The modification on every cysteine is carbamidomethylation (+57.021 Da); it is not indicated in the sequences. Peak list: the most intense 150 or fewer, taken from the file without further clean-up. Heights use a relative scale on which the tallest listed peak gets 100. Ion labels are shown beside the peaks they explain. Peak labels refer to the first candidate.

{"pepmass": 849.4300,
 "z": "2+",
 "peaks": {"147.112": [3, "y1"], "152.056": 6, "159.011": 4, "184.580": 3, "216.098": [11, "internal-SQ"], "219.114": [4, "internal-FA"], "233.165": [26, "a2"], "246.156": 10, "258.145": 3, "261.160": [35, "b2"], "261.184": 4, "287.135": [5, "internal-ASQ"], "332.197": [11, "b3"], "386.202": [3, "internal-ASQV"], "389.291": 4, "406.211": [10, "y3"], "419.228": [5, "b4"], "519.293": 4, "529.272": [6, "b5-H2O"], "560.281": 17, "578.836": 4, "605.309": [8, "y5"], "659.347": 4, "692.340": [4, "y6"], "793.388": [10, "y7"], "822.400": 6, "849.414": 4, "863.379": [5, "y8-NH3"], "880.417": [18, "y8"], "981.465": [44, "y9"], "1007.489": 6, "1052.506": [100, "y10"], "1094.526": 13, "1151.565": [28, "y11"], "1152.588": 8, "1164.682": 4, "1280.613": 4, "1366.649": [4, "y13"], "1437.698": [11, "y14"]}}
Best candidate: LFASQVATSTSAQCVK (0.99)
Modifications: only the fixed ones; Formula: C72H120N20O25S; Calculated monoisotopic mass: 1696.8454 Da; Precursor mass error: +0.0 ppm; Taxon: Caenorhabditis elegans; Measured neutral mass: 1696.845 Da; Order taken from the database: L1-F2, A12-Q13, C14-V15

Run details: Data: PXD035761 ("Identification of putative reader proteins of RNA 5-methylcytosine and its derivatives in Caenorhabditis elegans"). Organism: Caenorhabditis elegans. Recorded for this sample: material: whole worm lysate, RNA bait pulldown; time: gravid adult; medium: NGM plates with E. coli HB101. Peptides were produced with trypsin as the protease. MS/MS acquired on Q Exactive. Multiply charged fragments may be listed at their singly charged m/z, since the data were charge-deconvoluted.